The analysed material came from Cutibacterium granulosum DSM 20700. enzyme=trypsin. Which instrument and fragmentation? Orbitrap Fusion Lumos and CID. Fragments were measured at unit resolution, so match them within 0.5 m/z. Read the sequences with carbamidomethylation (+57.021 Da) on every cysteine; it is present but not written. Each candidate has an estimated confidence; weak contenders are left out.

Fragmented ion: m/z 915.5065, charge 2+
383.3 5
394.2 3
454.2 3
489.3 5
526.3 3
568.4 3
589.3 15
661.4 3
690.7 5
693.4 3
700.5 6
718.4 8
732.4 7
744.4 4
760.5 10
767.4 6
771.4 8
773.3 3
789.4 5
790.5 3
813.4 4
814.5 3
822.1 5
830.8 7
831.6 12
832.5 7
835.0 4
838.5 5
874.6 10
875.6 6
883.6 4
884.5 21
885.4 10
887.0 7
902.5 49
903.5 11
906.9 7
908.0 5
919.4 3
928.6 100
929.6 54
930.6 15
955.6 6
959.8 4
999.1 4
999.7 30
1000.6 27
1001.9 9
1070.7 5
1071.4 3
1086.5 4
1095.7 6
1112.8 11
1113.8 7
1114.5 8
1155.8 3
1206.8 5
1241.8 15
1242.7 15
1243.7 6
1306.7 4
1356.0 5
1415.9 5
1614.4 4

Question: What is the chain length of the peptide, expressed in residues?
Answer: 19 amino acid residues.

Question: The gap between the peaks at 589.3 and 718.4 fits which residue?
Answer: The interval measures 129.1 and matches glutamate (E), residue mass 129.0.

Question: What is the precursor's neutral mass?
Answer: It is 1828.998 Da, since (m/z − 1.00728) × 2 gives that value.

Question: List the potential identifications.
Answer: GITGM(ox)IELAPAGTLTGIAK (0.99)

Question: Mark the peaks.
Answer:
mz,ion
489.3,y5
589.3,b6
700.5,b7-H2O
718.4,b7
760.5,y8
831.6,y9 or b8
874.6,a9
884.5,b9-H2O
885.4,b9-H2O+i
902.5,b9
903.5,b9+i
928.6,y10
929.6,y10+i
999.7,y11
1070.7,b11
1095.7,y12-NH3
1112.8,y12
1113.8,y12+i
1241.8,y13

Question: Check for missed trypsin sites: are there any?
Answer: Count: 0.